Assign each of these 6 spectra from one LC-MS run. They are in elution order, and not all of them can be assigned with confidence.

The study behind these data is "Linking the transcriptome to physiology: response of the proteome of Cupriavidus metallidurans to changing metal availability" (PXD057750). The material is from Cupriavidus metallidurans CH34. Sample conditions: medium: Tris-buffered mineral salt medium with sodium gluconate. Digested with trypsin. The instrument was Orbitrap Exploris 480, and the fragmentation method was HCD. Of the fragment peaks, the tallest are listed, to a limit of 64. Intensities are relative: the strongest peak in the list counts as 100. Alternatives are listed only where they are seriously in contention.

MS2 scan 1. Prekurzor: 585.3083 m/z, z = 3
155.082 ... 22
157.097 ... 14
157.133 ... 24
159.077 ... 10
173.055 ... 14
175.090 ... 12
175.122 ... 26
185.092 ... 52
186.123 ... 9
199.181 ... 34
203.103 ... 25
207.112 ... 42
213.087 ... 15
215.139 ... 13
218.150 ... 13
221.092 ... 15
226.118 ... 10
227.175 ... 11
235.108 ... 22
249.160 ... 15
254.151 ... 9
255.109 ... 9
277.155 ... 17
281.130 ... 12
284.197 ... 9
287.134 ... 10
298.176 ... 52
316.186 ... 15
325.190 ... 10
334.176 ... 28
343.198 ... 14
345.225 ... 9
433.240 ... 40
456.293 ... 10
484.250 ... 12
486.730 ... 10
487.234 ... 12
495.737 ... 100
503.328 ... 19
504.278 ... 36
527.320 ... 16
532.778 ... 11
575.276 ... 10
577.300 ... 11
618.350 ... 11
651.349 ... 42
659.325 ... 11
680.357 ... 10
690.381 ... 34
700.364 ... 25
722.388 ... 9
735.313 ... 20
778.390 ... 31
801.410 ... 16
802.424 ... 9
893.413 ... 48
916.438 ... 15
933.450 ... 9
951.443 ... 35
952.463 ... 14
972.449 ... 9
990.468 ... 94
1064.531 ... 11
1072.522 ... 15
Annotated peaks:
ion	m/z
y2	218.150
y4	433.240
y5	504.278
y6	651.349
y7	722.388
y10	951.443
y11	1064.531
y11²⁺	532.778
b3	343.198
b5	527.320
b6	690.381
y10-H2O	933.450
b2-H2O	226.118
b3-H2O	325.190
int(VIA)	284.197
int(ASQ)	287.134
int(YLG)	334.176
Candidate sequences:
1. DKVIAYLGN[Deamidated]GAFASQAK	90%
Elemental formula: C79H124N20O25
Explained intensity: 25%
Protein: NADPH:quinone oxidoreductase (Rmet_2119, Q1LLH8)

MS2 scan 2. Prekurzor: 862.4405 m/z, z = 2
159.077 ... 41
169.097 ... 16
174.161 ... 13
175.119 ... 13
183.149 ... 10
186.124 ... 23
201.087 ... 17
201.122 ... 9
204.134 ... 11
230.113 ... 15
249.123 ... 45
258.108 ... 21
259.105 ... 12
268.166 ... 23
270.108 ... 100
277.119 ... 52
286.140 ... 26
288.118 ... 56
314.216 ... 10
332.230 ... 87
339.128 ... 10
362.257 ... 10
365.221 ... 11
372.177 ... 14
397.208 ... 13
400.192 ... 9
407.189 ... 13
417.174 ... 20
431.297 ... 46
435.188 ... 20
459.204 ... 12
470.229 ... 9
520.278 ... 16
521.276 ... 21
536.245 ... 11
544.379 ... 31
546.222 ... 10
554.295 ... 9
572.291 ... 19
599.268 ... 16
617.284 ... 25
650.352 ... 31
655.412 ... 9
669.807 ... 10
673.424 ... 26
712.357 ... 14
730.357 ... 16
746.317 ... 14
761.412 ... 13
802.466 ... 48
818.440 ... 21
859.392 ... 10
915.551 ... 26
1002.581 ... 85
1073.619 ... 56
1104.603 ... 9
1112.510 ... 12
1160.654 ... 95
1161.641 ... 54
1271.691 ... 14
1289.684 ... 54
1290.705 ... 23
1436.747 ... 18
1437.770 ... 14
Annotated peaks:
ion	m/z
y1	204.134
y2	332.230
y3	431.297
y4	544.379
y5	673.424
y6	802.466
y7	915.551
y8	1002.581
y9	1073.619
y10	1160.654
y11	1289.684
b2	159.077
b3	288.118
b4	435.188
y1-H2O	186.124
y2-H2O	314.216
y5-H2O	655.412
y11-H2O	1271.691
b3-H2O	270.108
b4-H2O	417.174
b5-H2O	546.222
a4	407.189
int(SL)	201.122
int(EF-CO)	249.123
int(EF-H2O)	259.105
int(EF)	277.119
int(LEE)	372.177
Candidate sequences:
1. GTEFESASLEEIVKK[Carbamidomethyl]	70%

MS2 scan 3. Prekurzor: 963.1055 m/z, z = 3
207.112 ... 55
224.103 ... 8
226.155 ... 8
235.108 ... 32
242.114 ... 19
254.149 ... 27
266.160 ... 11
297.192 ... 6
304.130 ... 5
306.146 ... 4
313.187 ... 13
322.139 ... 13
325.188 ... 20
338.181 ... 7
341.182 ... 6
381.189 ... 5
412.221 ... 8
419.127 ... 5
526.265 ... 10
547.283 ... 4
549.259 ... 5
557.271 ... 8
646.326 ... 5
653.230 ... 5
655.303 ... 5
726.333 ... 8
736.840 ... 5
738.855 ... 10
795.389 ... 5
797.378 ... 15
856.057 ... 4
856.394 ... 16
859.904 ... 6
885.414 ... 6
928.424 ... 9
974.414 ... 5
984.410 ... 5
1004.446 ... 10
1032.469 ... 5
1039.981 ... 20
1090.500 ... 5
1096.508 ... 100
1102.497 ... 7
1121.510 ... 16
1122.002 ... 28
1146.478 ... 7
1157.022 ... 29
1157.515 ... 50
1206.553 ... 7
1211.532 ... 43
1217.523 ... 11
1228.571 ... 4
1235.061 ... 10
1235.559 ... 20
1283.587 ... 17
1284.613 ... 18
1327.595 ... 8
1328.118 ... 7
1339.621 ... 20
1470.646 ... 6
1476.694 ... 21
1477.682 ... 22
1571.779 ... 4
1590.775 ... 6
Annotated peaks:
ion	m/z
y4	526.265
y5	655.303
y6	726.333
y7	797.378
y8	928.424
y10	1096.508
y11	1211.532
y12	1339.621
y13	1476.694
y13²⁺	738.855
y14²⁺	795.389
y15²⁺	859.904
y17²⁺	1004.446
y18²⁺	1039.981
y19²⁺	1121.510
y20²⁺	1157.022
y21²⁺	1206.553
y22²⁺	1235.061
y23²⁺	1283.587
y23³⁺	856.057
b2	235.108
b3	322.139
b7	646.326
y14-H2O	1571.779
b3-H2O	304.130
b6-H2O	557.271
a2	207.112
int(SPG-H2O)	224.103
int(SPG)	242.114
int(PGV)	254.149
int(HK)	266.160
int(AYA)	306.146
int(PGVA)	325.188
int(KDP)	341.182
int(HKD)	381.189
int(KDPA)	412.221
y19²⁺ iso1	1122.002
y20²⁺ iso1	1157.515
y22²⁺ iso1	1235.559
Candidate sequences:
1. AYSPGVAYAC[Carbamidomethyl]EEIHKDPAMAAEYTSR	99%
Elemental formula: C125H187N33O42S2
Explained intensity: 78%
Protein: NADP-dependent fused malic enzyme oxidoreductase phosphotransacetylase (maeB, Q1LQ12)

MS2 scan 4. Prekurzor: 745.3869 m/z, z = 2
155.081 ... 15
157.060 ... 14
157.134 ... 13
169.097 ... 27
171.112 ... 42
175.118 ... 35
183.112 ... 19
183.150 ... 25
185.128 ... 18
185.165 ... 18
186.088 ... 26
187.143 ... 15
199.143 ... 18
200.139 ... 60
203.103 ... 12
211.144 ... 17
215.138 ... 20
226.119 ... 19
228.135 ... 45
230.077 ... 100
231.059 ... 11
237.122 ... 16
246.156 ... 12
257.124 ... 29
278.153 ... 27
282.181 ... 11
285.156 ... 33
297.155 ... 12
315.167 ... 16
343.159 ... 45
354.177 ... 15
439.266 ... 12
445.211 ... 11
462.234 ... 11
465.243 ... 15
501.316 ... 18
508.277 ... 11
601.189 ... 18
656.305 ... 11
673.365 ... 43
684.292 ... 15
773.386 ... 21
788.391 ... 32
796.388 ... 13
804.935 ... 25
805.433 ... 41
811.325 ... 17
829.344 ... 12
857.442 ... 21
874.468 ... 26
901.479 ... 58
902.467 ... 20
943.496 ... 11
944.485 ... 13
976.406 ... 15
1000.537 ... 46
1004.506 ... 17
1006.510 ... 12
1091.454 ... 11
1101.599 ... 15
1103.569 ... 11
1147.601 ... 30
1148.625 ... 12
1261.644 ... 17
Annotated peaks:
ion	m/z
y1	175.118
y4	501.316
y6	673.365
y7	788.391
y8	901.479
y9	1000.537
y10	1147.601
b2	230.077
b3	343.159
a3	315.167
Candidate sequences:
1. NN[Deamidated]LFVIDGDLVNR	55%
2. N[Deamidated]NLFVIDGDLVNR	45%
Protein: Vitamin B12 transporter subunit: periplasmic-binding component of ABC superfamily Cobalamin-binding protein (BtuF) (btuF, Q1LJM1)

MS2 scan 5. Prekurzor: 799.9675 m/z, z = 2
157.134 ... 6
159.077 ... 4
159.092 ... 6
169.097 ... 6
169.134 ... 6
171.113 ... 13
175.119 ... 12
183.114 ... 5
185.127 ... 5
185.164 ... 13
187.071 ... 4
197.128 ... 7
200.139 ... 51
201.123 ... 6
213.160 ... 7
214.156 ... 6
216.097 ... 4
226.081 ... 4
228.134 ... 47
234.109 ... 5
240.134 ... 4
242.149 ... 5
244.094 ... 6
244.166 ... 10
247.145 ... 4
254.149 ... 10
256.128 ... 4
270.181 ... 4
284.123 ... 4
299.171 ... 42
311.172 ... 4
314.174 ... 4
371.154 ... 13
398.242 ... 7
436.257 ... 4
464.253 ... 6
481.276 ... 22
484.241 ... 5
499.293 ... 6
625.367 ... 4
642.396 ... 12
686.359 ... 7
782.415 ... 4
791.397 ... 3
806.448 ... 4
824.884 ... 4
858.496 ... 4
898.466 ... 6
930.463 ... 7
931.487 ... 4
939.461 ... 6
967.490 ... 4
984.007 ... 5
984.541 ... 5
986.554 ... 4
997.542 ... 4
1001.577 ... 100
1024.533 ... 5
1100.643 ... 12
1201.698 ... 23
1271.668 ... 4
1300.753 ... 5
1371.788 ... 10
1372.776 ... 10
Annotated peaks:
ion	m/z
y1	175.119
y6	642.396
y9	1001.577
y10	1100.643
y11	1201.698
y12	1300.753
y13	1371.788
b2	228.134
b3	299.171
b4	398.242
b5	499.293
y6-NH3	625.367
y9-NH3	984.541
b5-H2O	481.276
a2	200.139
int(LA-CO)	157.134
int(VP-CO)	169.134
int(AV)	171.113
int(VT-H2O)	183.114
int(LA)	185.127
int(VP)	197.128
int(VT)	201.123
Candidate sequences:
1. [Carbamidomethyl]-GLAVTVPVYPGLLSR	70%

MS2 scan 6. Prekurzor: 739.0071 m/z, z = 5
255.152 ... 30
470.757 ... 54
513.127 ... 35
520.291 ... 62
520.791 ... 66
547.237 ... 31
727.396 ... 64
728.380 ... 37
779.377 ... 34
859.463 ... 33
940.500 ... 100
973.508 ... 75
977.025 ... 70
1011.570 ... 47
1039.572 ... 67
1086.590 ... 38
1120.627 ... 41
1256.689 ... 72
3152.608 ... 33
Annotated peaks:
ion	m/z
y8	973.508
y9	1086.590
y11	1256.689
y17²⁺	977.025
b6	727.396
b8	940.500
b8²⁺	470.757
b9	1039.572
b9²⁺	520.291
y15-NH3²⁺	859.463
a9	1011.570
b9²⁺ iso1	520.791
Candidate sequences:
1. VRPPYNVNVLTEATALFALEHVAVLDDQAAK[Carbamidomethyl]LR	35%